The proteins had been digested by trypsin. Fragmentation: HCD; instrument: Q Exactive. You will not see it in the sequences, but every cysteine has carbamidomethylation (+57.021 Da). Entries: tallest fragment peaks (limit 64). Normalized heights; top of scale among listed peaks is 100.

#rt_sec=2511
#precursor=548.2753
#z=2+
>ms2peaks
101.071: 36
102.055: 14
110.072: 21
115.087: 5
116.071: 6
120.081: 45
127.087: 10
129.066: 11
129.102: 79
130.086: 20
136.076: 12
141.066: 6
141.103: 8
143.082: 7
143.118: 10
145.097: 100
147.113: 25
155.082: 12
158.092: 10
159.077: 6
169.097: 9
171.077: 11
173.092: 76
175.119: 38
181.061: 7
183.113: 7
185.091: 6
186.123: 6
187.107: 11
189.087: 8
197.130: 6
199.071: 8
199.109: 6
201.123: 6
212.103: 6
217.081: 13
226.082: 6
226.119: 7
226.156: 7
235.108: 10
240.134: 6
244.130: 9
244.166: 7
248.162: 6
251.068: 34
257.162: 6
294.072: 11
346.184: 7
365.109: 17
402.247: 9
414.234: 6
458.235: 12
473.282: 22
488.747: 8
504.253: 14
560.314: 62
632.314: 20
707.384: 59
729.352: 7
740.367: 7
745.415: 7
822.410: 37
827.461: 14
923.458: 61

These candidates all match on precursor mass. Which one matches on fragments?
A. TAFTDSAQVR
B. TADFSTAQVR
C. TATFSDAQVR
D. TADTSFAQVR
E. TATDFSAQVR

Option E. b and y ions matched in the spectrum: 6 for A, 5 for B, 6 for C, 6 for D and 8 for E.

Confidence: firm, 99%
Ions assigned:
| m/z | ion |
|---|---|
| 101.071 | immonium Q |
| 120.081 | immonium F |
| 141.066 | internal-SA-H2O |
| 145.097 | a2 |
| 155.082 | b2-H2O |
| 158.092 | y1-NH3 |
| 159.077 | internal-SA |
| 173.092 | b2 |
| 175.119 | y1 |
| 189.087 | internal-TD-CO |
| 199.071 | internal-TD-H2O |
| 217.081 | internal-TD |
| 235.108 | internal-FS |
| 257.162 | y2-NH3 |
| 402.247 | y3 |
| 473.282 | y4 |
| 488.747 | y9-H2O(2+) |
| 560.314 | y5 |
| 707.384 | y6 |
| 822.410 | y7 |
| 923.458 | y8 |